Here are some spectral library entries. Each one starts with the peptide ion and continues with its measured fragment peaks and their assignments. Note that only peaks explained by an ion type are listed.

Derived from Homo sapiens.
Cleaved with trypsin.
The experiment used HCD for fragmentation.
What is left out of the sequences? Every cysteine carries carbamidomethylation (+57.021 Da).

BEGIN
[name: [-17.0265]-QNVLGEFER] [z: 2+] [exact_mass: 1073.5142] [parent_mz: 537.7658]
mz, Abund, label
120.082, 25, imm. F
171.113, 10, int(LG)
175.120, 94, y1
226.083, 64, b2
277.119, 13, int(EF)
287.136, 20, y2-NH3
297.157, 288, a3
300.157, 15, int(LGE)
304.162, 34, y2
325.152, 307, b3
410.242, 41, a4
434.207, 22, y3-NH3
438.236, 41, b4
451.232, 191, y3
495.259, 25, b5
562.267, 13, y4-H2O
580.274, 88, y4
619.288, 28, y5-H2O
620.274, 15, y5-NH3
637.297, 999, y5
750.381, 343, y6
849.447, 14, y7
END
Certainty: high, 99%

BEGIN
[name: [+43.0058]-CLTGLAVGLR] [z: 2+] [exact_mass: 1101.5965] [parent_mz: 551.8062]
mz, Abund, label
175.119, 348, y1
176.049, 268, a1
204.044, 773, b1
317.126, 153, b2
345.222, 140, y3
444.290, 141, y4
457.189, 90, b4-H2O
685.436, 896, y7
786.481, 999, y8
899.568, 968, y9
END
Certainty: high, 99%

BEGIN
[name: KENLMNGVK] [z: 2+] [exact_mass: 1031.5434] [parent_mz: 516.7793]
mz, Abund, label
101.107, 38, a1
129.102, 999, y1-H2O
130.086, 314, y1-NH3
147.113, 352, y1
240.134, 101, b2-H2O
246.181, 39, y2
258.144, 66, b2
303.202, 38, y3
355.160, 37, b3-NH3
417.244, 104, y4
508.262, 83, precursor-NH3++
548.287, 120, y5
661.367, 65, y6
775.412, 219, y7
787.376, 73, b7
886.438, 62, b8
887.431, 68, y8-NH3
904.456, 275, y8
END
Certainty: high, 99%

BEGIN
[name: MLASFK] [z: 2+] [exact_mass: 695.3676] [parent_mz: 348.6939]
mz, Abund, label
120.082, 225, imm. F
129.103, 293, y1-H2O
130.087, 107, y1-NH3
147.114, 295, y1
157.134, 26, int(LA-CO)
185.130, 59, int(LA)
217.138, 999, a2
245.133, 105, b2
254.152, 23, int(LAS-H2O)
272.164, 63, int(LAS)
276.172, 58, y2-H2O
294.183, 288, y2
363.204, 22, y3-H2O
381.215, 288, y3
434.245, 135, y4-H2O
452.253, 899, y4
547.326, 19, y5-H2O
565.339, 713, y5
END
Certainty: high, 99%

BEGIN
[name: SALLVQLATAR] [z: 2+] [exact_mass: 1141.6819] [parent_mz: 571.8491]
mz, Abund, label
157.133, 32, int(AL-CO)
159.076, 151, b2
175.119, 200, y1
185.128, 28, int(AL)
185.165, 86, int(LV-CO)
199.180, 155, int(LL-CO)
200.139, 26, int(VQ-CO)
213.159, 65, int(LV)
227.175, 117, int(LL)
228.135, 110, int(VQ)
242.149, 26, int(QL)
254.149, 32, b3-H2O
272.160, 568, b3
347.203, 113, y3
357.249, 60, a4
367.235, 52, b4-H2O
385.245, 208, b4
418.241, 218, y4
531.325, 312, y5
641.370, 51, y6-H2O
659.382, 858, y6
741.427, 72, y7-NH3
758.451, 999, y7
871.537, 546, y8
END
Certainty: high, 99%